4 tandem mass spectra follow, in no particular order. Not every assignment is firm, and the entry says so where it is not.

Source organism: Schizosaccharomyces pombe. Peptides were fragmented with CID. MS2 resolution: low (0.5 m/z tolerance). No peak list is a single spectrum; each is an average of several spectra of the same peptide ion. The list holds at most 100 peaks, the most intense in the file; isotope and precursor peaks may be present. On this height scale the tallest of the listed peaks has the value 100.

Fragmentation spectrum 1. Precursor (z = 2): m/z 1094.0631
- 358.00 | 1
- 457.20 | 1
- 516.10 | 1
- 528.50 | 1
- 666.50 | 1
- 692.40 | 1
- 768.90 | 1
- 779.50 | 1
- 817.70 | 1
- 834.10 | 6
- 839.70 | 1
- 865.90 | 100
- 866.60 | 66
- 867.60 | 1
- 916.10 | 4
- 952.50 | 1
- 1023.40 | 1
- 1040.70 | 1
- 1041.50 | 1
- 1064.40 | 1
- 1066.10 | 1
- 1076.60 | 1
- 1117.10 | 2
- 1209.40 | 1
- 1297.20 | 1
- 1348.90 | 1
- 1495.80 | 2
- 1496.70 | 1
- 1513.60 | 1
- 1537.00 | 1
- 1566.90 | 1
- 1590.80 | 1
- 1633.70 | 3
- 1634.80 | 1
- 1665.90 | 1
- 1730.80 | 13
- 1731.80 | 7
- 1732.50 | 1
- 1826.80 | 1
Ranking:
1. DEIVPPPQM[Oxidation]VLLFGLC[Carbamidomethyl]GSAK | 0.60
Assigned peaks:
865.90 → y16²⁺
952.50 → y9
1495.80 → b13
1496.70 → b13 iso1
1633.70 → y15
1634.80 → y15 iso1
1665.90 → b15
1730.80 → y16
1731.80 → y16 iso1

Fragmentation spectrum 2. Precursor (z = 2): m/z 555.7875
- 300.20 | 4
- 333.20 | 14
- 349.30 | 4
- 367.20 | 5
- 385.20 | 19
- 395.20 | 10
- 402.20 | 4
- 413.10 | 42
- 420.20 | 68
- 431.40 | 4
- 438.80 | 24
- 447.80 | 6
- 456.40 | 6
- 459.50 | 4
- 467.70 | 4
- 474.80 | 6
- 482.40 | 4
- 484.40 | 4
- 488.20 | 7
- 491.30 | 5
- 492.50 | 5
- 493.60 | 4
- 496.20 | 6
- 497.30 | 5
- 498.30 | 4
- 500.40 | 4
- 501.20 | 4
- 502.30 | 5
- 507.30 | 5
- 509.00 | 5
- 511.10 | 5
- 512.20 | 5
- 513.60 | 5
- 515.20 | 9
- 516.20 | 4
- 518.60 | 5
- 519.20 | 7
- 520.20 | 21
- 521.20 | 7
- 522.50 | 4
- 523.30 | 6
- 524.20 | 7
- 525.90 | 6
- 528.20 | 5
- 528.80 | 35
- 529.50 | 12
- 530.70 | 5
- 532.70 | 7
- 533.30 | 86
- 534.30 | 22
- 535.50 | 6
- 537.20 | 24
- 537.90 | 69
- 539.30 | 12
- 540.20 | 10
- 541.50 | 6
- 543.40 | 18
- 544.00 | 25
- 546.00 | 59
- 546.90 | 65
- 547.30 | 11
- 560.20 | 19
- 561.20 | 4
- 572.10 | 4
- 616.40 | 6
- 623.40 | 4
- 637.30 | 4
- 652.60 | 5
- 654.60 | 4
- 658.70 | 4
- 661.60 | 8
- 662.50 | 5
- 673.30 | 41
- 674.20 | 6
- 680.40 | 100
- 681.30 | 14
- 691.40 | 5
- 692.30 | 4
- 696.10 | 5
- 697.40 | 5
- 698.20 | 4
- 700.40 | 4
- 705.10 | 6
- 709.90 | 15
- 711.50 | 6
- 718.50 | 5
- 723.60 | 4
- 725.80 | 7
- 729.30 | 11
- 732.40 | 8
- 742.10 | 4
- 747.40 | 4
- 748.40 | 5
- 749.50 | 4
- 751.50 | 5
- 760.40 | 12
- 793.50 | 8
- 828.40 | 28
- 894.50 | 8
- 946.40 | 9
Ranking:
1. ESTLFLSGEK | 0.99
Assigned peaks:
300.20 → b3-H2O
333.20 → y3
413.10 → b4-H2O
420.20 → y4
515.20 → y5-H2O
533.30 → y5
534.30 → y5 iso1
546.90 → precursor-H2O²⁺
560.20 → b5-H2O
561.20 → b5-H2O iso1
673.30 → b6-H2O
674.20 → b6-H2O iso1
680.40 → y6
681.30 → y6 iso1
691.40 → b6
760.40 → b7-H2O
793.50 → y7
894.50 → y8
946.40 → b9-H2O

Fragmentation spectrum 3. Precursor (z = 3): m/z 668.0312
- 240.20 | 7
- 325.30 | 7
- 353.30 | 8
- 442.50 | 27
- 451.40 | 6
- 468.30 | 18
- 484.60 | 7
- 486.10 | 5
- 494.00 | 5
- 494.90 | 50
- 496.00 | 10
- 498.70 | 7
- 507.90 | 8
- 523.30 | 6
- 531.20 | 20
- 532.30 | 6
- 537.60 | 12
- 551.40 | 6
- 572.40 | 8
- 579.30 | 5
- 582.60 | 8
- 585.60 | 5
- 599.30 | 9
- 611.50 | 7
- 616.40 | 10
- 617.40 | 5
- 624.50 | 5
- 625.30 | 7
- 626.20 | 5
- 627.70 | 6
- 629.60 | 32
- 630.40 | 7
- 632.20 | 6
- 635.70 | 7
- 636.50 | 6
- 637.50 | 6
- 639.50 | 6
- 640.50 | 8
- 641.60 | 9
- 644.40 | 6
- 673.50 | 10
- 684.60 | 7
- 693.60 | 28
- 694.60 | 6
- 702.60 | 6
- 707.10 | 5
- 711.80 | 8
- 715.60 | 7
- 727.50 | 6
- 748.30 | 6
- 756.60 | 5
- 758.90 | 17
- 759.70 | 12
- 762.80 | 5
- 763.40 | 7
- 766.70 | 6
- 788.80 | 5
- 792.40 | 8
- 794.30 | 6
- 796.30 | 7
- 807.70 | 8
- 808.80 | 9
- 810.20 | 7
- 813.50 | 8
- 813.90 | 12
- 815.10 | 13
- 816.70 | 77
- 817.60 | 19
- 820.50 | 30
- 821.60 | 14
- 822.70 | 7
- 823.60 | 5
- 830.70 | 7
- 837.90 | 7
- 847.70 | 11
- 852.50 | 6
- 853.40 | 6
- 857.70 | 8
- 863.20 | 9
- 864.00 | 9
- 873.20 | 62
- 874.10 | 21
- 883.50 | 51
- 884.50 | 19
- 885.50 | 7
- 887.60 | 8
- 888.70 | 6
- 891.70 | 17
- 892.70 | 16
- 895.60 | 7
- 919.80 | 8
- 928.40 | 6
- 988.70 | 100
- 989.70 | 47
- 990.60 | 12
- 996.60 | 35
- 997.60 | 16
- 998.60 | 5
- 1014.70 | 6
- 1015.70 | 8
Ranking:
1. EQIDMQRIPAFTAQLIK | 0.99
Assigned peaks:
468.30 → b4-H2O
494.90 → y9²⁺
507.90 → b8²⁺
572.40 → y5
599.30 → b5-H2O
629.60 → y11²⁺
673.50 → y6
693.60 → y12²⁺
758.90 → y13²⁺
816.70 → y14²⁺
820.50 → y7
821.60 → y7 iso1
863.20 → b15-H2O²⁺
873.20 → y15²⁺
883.50 → b7-H2O
891.70 → y8
988.70 → y9
989.70 → y9 iso1
996.60 → b8-H2O
997.60 → b8-H2O iso1
1014.70 → b8

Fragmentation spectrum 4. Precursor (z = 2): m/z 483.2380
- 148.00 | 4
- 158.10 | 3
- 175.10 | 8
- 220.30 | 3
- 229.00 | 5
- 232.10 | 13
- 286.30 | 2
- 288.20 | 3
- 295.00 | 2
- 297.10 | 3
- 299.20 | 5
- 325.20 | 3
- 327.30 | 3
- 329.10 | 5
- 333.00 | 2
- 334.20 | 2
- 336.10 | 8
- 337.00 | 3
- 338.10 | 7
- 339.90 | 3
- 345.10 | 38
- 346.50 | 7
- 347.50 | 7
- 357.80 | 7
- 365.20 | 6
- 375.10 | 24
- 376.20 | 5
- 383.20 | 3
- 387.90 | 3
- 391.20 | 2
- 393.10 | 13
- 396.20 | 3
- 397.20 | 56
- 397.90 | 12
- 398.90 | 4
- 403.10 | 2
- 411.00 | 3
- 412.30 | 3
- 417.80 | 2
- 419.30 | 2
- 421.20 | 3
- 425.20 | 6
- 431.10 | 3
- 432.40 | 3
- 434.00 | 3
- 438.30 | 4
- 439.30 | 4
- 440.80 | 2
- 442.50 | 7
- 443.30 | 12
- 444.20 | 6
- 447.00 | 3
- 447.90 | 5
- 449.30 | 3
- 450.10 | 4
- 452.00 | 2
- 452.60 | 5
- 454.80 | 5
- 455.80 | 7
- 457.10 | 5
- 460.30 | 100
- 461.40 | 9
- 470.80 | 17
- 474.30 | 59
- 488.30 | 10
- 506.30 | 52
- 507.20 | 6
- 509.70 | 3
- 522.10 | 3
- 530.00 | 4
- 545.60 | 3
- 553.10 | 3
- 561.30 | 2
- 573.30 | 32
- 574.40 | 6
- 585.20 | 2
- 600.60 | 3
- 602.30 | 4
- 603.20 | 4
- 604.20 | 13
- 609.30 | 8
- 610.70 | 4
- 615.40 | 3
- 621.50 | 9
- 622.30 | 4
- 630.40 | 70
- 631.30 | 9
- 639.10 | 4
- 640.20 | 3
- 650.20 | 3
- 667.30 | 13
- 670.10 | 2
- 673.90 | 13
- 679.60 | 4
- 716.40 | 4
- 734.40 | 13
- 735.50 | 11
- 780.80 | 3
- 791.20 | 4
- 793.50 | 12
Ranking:
1. GDYGIDLGR | 0.99
Assigned peaks:
175.10 → y1
232.10 → y2
336.10 → b3
345.10 → y3
375.10 → b4-H2O
376.20 → b4-H2O iso1
393.10 → b4
397.20 → y7²⁺
443.30 → y4-NH3
460.30 → y4
461.40 → y4 iso1
474.30 → precursor-H2O²⁺
488.30 → b5-H2O
506.30 → b5
507.20 → b5 iso1
573.30 → y5
574.40 → y5 iso1
621.50 → b6
630.40 → y6
631.30 → y6 iso1
716.40 → b7-H2O
734.40 → b7
793.50 → y7